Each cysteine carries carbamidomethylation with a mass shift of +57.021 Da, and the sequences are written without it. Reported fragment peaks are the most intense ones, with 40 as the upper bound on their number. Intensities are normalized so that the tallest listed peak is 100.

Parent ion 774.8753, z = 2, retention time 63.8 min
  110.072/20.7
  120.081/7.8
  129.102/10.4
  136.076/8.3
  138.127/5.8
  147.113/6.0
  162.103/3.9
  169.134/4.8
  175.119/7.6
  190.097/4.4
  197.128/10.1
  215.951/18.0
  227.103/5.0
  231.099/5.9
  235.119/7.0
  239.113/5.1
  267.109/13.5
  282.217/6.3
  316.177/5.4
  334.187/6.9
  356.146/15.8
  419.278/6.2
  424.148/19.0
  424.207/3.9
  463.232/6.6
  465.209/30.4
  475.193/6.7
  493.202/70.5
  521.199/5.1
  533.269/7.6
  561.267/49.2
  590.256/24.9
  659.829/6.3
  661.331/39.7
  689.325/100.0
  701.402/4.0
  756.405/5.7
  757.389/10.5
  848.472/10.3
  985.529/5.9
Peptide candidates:
#1 TEFDAHFENLVAR (99%)
Monoisotopic mass: 1547.7369 Da
Error: -0.5 ppm
Explained intensity: 25%
Bond coverage: 6 of 12
Measured neutral mass: 1547.736 Da
Peak identities: 493.202 [b4] | 110.072 [imm H] | 848.472 [y7] | 120.081 [imm F] | 175.119 [y1] | 475.193 [b4-H2O] | 659.829 [y11++] | 231.099 [b2] | 985.529 [y8] | 701.402 [y6]

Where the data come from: Digestion of the proteins employed trypsin. Acquired on Q Exactive HF-X with HCD.